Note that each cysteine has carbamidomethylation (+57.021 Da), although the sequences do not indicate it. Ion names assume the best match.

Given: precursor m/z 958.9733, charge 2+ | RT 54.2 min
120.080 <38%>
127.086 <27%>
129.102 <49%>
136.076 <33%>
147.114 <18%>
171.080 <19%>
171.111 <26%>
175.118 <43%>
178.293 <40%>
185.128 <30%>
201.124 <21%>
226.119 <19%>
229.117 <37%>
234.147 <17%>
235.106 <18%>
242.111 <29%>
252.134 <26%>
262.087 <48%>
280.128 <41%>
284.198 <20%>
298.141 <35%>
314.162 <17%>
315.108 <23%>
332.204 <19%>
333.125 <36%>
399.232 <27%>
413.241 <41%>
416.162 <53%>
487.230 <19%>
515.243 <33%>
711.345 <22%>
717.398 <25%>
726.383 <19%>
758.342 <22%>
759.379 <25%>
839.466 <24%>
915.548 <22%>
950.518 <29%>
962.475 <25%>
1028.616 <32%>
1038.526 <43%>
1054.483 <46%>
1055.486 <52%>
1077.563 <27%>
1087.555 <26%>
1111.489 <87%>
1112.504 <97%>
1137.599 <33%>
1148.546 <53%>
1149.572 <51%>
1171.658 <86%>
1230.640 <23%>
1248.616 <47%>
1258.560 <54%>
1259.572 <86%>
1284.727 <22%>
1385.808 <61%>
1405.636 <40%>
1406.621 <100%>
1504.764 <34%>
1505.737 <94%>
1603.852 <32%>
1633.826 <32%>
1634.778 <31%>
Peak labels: 175.118 is y1 +R; 1054.483 is y8; 1111.489 is y9 +G; 1258.560 is y10 +F; 1405.636 is y11 +F; 185.128 is b2 +LA; 284.198 is b3 +V; 413.241 is b4 +E; 120.080 is imm. F; 136.076 is imm. Y; 1055.486 is y8+i
Possible peptides:
#1 LAVEVFFGPCSPYQFR, 99%
Formula: C91H129N21O23S; Precursor error: +1.5 ppm; Explained intensity: 20%; Bond coverage: 8 of 15; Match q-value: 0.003; Protein: Flavin-containing monooxygenase 3 (Fmo3, P97501)

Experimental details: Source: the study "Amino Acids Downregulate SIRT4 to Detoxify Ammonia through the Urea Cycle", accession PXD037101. In terms of species, the sample is from Mus musculus. Experimental condition: material: liver; extract: carbamyl-lysine peptide immunoenrichment. The proteins underwent trypsin digestion. MS2 spectra: HCD, acquired on Orbitrap Fusion Lumos.